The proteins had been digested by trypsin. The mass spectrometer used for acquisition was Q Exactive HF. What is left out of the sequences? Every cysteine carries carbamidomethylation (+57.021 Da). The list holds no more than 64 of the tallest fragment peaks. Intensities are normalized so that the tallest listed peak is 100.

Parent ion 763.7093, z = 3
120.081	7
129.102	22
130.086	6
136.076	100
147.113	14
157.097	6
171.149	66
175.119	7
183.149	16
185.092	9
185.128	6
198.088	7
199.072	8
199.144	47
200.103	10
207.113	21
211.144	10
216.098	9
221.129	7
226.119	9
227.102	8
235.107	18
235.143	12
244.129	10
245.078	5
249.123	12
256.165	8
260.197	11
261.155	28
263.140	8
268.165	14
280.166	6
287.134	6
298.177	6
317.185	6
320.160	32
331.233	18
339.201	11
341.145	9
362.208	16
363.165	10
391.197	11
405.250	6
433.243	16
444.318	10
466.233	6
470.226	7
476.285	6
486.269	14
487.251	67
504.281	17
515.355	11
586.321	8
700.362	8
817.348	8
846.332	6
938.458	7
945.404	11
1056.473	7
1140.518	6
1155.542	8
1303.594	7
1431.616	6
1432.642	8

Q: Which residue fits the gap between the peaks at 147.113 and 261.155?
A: With a residue mass of 114.043, asparagine (N) matches the gap of 114.042.

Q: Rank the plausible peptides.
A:
1) VVYAQSPLGAYSDTHNVPENK (prob. 99%)

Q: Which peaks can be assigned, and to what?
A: {"imm Y": 136.076, "y4": 487.251, "a2": 171.149, "b2": 199.144, "y2": 261.155, "y1-H2O": 129.102, "YA-CO internal": 207.113, "YA internal": 235.107, "PL-CO internal": 183.149, "b3": 362.208, "b4": 433.243, "y1": 147.113, "PLG internal": 268.165, "VY-CO internal": 235.143, "PLGA internal": 339.201, "PL internal": 211.144, "AQ internal": 200.103, "YAQ internal": 363.165, "y4^2": 244.129, "PEN internal": 341.145, "SP internal": 185.092, "QS internal": 216.098, "y6": 700.362, "y5": 586.321, "PE internal": 227.102, "VY internal": 263.140, "y4-NH3": 470.226, "y8": 938.458, "QS-H2O internal": 198.088, "y11": 1303.594, "SP-CO internal": 157.097, "a4": 405.250, "y10": 1140.518, "SPL internal": 298.177, "SPL-H2O internal": 280.166, "AQS internal": 287.134, "y1-NH3": 130.086}

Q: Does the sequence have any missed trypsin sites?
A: Missed cleavages: none.